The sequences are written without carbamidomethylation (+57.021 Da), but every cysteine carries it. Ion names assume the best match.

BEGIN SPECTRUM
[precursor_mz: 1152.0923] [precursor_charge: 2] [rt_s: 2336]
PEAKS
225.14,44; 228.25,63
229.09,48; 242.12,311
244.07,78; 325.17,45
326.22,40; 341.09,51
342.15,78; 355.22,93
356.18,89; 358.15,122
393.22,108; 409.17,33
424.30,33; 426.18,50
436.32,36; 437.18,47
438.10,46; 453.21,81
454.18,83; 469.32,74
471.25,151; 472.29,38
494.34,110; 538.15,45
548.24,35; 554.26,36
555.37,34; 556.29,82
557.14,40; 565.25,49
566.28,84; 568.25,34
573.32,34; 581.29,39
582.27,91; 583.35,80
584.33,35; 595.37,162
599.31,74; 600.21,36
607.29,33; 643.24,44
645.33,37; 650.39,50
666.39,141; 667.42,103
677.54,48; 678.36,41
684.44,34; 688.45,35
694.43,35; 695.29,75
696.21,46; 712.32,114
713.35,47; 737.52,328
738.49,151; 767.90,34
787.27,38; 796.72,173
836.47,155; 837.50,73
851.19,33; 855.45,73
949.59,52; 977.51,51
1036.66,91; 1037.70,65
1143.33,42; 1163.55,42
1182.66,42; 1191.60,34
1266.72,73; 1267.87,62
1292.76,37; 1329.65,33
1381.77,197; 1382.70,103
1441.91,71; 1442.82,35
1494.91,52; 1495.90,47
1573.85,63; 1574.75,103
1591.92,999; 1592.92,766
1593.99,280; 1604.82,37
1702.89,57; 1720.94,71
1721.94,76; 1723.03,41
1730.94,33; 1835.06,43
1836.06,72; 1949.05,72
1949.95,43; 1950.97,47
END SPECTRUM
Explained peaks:
y3 +FVK	393.22
y4 +T	494.34
y5 +T	595.37
y6 +A	666.39
y7 +A	737.52
y8 +V	836.47
y9 +L	949.59
y10 +S	1036.66
y12 +DD	1266.72
y13 +D	1381.77
y14 +I	1494.91
y15 +P	1591.92
y15++	796.72
y16 +E	1720.94
y17 +N	1835.06
y18 +N	1949.05
b2 +IQ	242.12
b3 +L	355.22
b4 +N	469.32
b5 +N	583.35
b6 +E	712.32
y2-H2O	228.25
y15-H2O	1573.85
y15-NH3	1574.75
y16-H2O	1702.89
b2-NH3	225.14
b5-H2O	565.25
b5-NH3	566.28
b6-H2O	694.43
b6-NH3	695.29
a6	684.44
b5 isotope	584.33
b6 isotope	713.35
y7 isotope	738.49
y8 isotope	837.50
y10 isotope	1037.70
y12 isotope	1267.87
y13 isotope	1382.70
y14 isotope	1495.90
y15 isotope	1592.92
y16 isotope	1721.94
y18 isotope	1949.95
ID: IQLNNEPIDDDSLVAATTFVK [99%]
Modifications: none
Precursor error: +0.3 ppm
Cleavages seen: 16 of 20
Order not fixed by the main ion series: I1-Q2, F19-K21

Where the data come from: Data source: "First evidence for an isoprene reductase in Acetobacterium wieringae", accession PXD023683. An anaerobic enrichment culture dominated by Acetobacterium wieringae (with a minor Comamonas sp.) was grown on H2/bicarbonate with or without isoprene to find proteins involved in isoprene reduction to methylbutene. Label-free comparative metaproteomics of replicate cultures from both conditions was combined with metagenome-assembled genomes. Sample conditions: organism: enrichment culture (Acetobacterium wieringae and Comamonas sp.); material: cells; medium: H2/bicarbonate minimal medium; treatment: isoprene; time: 10 days. Digestion enzyme: trypsin. The measurements used Orbitrap Fusion Lumos as the mass spectrometer and HCD for fragmentation. The fragment scans are low resolution (about ±0.5 m/z).